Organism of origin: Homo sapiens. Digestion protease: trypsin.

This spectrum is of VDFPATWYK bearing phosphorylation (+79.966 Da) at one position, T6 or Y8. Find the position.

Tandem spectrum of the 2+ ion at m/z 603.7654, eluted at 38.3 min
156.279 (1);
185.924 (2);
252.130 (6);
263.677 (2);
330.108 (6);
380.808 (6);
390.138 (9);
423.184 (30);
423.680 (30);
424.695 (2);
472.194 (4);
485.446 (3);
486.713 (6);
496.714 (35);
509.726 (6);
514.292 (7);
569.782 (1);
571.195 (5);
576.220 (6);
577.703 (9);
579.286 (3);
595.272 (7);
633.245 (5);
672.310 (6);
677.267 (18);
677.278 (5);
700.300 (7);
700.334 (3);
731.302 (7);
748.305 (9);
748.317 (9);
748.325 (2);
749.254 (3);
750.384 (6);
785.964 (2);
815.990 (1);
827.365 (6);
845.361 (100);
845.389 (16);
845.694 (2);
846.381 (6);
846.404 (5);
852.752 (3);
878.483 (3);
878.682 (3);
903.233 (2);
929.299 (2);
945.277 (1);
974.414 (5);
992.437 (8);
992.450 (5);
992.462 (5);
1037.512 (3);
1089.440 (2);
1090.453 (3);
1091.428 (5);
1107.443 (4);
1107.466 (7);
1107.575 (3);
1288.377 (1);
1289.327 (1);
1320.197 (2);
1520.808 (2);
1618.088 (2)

Y8, not T6, is consistent with y2 at 390.138 and y3 at 576.220. Y8 bears the modification, and the peptide is VDFPATWY(ph)K.

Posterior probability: 99%
Peak identities: 845.361 y6; 496.714 y7^2; 423.184 y6^2; 677.267 y4; 748.305 y5; 390.138 y2; 992.437 y7; 827.365 y6-18; 576.220 y3; 974.414 y7-18; 1107.443 y8; 1089.440 y8-18